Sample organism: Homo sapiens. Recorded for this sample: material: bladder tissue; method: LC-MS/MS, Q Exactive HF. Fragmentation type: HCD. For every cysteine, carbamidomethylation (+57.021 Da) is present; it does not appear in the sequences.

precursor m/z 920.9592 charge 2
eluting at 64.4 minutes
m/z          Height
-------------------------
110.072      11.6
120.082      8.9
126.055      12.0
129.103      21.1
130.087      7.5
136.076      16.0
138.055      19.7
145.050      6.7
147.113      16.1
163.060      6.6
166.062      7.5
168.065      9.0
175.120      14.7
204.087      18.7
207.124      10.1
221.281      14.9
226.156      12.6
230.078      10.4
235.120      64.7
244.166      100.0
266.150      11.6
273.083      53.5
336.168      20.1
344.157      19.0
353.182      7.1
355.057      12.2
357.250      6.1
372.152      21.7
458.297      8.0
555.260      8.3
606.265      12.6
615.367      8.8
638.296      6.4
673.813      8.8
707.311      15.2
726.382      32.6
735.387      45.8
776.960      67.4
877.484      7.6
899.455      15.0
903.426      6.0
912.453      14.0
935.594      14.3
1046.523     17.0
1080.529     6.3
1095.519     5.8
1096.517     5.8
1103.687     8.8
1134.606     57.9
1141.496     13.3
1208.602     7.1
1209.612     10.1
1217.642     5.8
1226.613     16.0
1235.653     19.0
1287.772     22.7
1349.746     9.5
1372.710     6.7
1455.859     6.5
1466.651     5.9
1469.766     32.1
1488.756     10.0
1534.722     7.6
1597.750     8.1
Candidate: [Carbamyl]-DNVPHTPSSYIETLPK, probability 99%
Precursor mass error: +1.9 ppm
Matched intensity: 60%
Cleavages seen: 10 of 15
Organism: Homo sapiens
Order not shown by the fragments: D1-N2, P7-Y10, I11-E12
Fragment assignments: 110.072 = imm. H, 129.103 = y1-H2O, 130.087 = y1-NH3, 136.076 = imm. Y, 147.113 = y1, 207.124 = PH-CO internal, 226.156 = y2-H2O, 235.120 = PH internal, 244.166 = y2, 273.083 = b2, 336.168 = PHT internal, 344.157 = a3, 357.250 = y3, 372.152 = b3, 458.297 = y4, 606.265 = b5, 707.311 = b6, 726.382 = y13-H2O^2, 735.387 = y13^2, 912.453 = precursor-NH3^2, 1134.606 = y10, 1141.496 = b10, 1217.642 = y11-H2O, 1235.653 = y11, 1372.710 = y12, 1466.651 = b13-H2O, 1469.766 = y13, 1597.750 = b14
Probable co-eluting peptide: MASPPAPSPAPPAISPIIK, charge 2, m/z 921.52; its peaks: 555.260 = b6, 935.594 = y9, 1103.687 = y11, 1287.772 = y13, 1455.859 = y15